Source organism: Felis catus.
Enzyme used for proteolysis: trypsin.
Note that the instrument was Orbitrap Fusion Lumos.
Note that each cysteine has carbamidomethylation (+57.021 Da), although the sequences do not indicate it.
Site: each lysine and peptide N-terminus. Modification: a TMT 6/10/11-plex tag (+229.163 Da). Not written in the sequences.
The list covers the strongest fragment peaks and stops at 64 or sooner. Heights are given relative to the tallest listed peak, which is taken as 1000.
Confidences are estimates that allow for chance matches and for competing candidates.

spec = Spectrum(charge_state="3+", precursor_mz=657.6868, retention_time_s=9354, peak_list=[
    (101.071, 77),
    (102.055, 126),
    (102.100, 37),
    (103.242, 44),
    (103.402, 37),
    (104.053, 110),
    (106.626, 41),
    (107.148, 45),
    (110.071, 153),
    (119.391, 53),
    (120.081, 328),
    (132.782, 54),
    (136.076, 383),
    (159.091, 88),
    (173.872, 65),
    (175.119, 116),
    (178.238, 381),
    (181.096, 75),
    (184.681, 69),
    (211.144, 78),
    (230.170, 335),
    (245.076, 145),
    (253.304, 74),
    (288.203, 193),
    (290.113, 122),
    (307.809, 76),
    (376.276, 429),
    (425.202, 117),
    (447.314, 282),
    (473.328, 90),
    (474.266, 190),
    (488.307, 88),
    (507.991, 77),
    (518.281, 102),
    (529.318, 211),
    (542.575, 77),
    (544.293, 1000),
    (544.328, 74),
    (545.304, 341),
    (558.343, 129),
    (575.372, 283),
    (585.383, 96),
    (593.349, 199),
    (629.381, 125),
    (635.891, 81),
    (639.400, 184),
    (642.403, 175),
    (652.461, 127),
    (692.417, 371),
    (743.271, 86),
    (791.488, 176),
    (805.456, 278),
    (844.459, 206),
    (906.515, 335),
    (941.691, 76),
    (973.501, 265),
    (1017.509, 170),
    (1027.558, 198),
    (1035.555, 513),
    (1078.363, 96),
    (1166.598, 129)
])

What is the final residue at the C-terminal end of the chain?
That is arginine (R).

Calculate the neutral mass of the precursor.
It comes to 1970.039 Da, via (m/z − 1.00728) × 3.

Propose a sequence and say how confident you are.
VYTVVDEMFLAGEIR
Posterior probability: 0.99

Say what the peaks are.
{"102.055": "imm E", "104.053": "imm M", "120.081": "imm F", "136.076": "imm Y", "175.119": "y(1)", "230.170": "cleaved tag", "288.203": "y(2)", "474.266": "y(4)", "545.304": "y(5)", "593.349": "b(3)", "692.417": "b(4)", "791.488": "b(5)", "805.456": "y(7)", "906.515": "b(6)", "1035.555": "b(7)", "1166.598": "b(8)"}

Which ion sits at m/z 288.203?
m/z 288.203 = y(2); the last 2 residues (IR), charge 1+.

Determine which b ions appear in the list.
b3, b4, b5, b6, b7 and b8.

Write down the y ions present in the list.
y1, y2, y4, y5 and y7.

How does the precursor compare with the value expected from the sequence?
Calculation gives m/z 657.6868, hence an error of 0.0 ppm.